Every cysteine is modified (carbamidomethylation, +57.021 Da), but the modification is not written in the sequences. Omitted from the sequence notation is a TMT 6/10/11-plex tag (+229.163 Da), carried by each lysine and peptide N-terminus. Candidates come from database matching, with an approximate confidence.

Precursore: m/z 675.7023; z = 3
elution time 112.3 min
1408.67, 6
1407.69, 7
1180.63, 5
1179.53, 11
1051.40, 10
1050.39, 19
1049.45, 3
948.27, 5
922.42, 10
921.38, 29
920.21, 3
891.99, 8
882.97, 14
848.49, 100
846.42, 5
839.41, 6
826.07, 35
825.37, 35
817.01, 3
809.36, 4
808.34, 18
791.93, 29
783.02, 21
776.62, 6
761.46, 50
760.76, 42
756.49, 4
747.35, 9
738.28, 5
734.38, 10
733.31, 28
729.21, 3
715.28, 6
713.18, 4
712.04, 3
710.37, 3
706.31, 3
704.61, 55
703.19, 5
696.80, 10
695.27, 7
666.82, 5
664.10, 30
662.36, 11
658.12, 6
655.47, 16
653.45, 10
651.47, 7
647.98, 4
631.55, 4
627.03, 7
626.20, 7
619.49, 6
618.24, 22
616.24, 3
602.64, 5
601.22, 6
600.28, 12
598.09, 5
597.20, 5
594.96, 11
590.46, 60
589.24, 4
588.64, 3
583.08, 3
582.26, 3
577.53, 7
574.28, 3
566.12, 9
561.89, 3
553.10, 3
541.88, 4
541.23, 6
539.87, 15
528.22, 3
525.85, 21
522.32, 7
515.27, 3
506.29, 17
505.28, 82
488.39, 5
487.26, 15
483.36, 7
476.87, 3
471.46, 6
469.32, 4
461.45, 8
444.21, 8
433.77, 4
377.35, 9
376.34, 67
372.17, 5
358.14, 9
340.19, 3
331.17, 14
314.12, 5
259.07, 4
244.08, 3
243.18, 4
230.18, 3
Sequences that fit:
* NAS[Phospho]ILLEELDLEK (secure)
Mods: phosphorylation on S3; Formula: C81[13C]8H152N17[15N]2O31P; Theoretical neutral mass: 2024.0848 Da; Bond coverage: 10 of 12; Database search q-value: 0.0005; From protein: Ankyrin repeat domain-containing protein 17 (ANKRD17, O75179); Protein positions: 1455-1467; Taxon: Homo sapiens; Residues whose order the peaks leave open: N1-S3
Marked peaks: 505.28 y2+; 376.34 y1+; 590.46 b8++; 704.61 b10++; 760.76 b11++; 825.37 b12++; 921.38 b6+; 733.31 y4+; 618.24 y3+; 525.85 b7++; 1050.39 b7+; 808.34 b5+; 506.29 y2+ isotope; 655.47 b10-H3PO4++; 487.26 y2-H2O+; 600.28 y3-H2O+ or y8-H2O++; 1179.53 b8+; 1051.40 b7+ isotope; 734.38 y4+ isotope; 922.42 b6+ isotope; 377.35 y1+ isotope; 358.14 y1-H2O+; 461.45 b6++; 1407.69 b10+; 695.27 b4+; 715.28 y4-H2O+; 1408.67 b10+ isotope; 541.23 b8-H3PO4++; 1180.63 b8+ isotope; 846.42 y5+; 597.20 b4-H3PO4+; 809.36 b5+ isotope; 476.87 b7-H3PO4++; 582.26 b3+; 712.04 b11-H3PO4++; 710.37 b5-H3PO4+

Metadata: The origin of the sample is Homo sapiens. Sample conditions: strain: HEK293T; material: cells; extract: phosphopeptide enrichment (Fe-NTA); fraction: 5. Digested with trypsin. The spectra come from Orbitrap Fusion Lumos, and fragmentation was by CID. Fragments were measured at unit resolution, so match them within 0.5 m/z.